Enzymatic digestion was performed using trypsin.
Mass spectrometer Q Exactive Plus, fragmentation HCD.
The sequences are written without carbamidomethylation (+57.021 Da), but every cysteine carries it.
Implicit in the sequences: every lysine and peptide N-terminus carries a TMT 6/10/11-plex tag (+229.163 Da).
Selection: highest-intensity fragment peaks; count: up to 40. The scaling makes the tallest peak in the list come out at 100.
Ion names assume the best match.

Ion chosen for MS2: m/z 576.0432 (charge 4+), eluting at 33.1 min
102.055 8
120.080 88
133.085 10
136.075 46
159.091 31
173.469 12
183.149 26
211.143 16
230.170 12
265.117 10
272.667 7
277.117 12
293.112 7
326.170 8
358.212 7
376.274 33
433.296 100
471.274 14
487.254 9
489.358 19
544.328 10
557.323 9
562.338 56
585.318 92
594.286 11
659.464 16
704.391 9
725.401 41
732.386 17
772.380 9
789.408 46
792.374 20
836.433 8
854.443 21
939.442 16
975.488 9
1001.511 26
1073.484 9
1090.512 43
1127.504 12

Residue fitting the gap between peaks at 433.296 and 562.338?
A residue mass of 129.043, that of glutamate (E), matches the observed gap of 129.042.

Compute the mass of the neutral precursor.
Result 2300.144 Da; calc: (m/z − 1.00728) × 4.

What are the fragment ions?
433.296: y2
585.318: b4
120.080: immonium F
562.338: y3
136.075: immonium Y
789.408: b6
1090.512: b8
725.401: y4
376.274: y1
159.091: immonium W
183.149: PI-28 internal
1001.511: y6
854.443: y5
732.386: b5
211.143: PI internal
471.274: b3
230.170: intact tag
277.117: FE internal
544.328: y3-18
265.117: EY-28 internal
772.380: b6-17
487.254: PIFE internal
975.488: b7
704.391: a5
1073.484: b8-17
557.323: a4
102.055: immonium E
836.433: y5-18
326.170: DPI internal
272.667: y3-18(2+)
358.212: PIF internal
293.112: EY internal

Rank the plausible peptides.
- GPSNFGWDPIFEYEGK	0.99
Likely co-fragmented peptide: NTMSEFMGLIK/3 at m/z 576.99, with y2 489.358, y4 659.464, b5 792.374, b6 939.442, b8 1127.504